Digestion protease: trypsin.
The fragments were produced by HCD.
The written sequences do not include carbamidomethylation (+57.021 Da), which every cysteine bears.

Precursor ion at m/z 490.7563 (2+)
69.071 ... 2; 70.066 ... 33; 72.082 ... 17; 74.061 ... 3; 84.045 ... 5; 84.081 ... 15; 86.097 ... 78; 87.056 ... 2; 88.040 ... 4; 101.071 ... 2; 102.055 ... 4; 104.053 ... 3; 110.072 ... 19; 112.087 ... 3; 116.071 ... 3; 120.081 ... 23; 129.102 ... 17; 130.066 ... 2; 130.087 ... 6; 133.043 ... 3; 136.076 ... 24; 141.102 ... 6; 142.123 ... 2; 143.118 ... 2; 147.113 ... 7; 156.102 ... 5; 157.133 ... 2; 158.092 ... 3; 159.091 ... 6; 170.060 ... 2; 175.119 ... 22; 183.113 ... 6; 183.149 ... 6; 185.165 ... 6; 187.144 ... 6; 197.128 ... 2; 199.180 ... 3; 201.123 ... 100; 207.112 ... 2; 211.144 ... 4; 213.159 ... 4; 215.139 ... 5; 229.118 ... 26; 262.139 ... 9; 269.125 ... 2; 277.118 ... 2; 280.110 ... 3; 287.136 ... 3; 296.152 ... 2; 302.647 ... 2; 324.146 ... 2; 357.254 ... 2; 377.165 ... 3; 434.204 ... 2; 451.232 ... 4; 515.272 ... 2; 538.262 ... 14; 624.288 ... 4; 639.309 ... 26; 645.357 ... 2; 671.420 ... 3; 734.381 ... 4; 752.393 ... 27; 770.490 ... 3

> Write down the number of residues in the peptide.
Length: 8 residues.

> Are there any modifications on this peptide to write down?
No reportable modification.

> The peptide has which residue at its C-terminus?
Arginine, symbol R.

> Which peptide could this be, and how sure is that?
DILTSFER
Est. probability: 0.99

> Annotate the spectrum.
| m/z | ion |
|---|---|
| 74.061 | T immonium |
| 84.045 | E-H2O immonium |
| 86.097 | L/I immonium |
| 88.040 | a1 |
| 102.055 | E immonium |
| 112.087 | R-NH3 immonium |
| 120.081 | F immonium |
| 158.092 | y1-NH3 |
| 175.119 | y1 |
| 187.144 | internal LT-CO |
| 197.128 | internal LT-H2O |
| 201.123 | a2 |
| 215.139 | internal LT |
| 229.118 | b2 |
| 277.118 | internal FE |
| 287.136 | y2-NH3 |
| 434.204 | y3-NH3 |
| 451.232 | y3 |
| 538.262 | y4 |
| 639.309 | y5 |
| 734.381 | y6-H2O |
| 752.393 | y6 |

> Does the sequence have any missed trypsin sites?
Count: 0.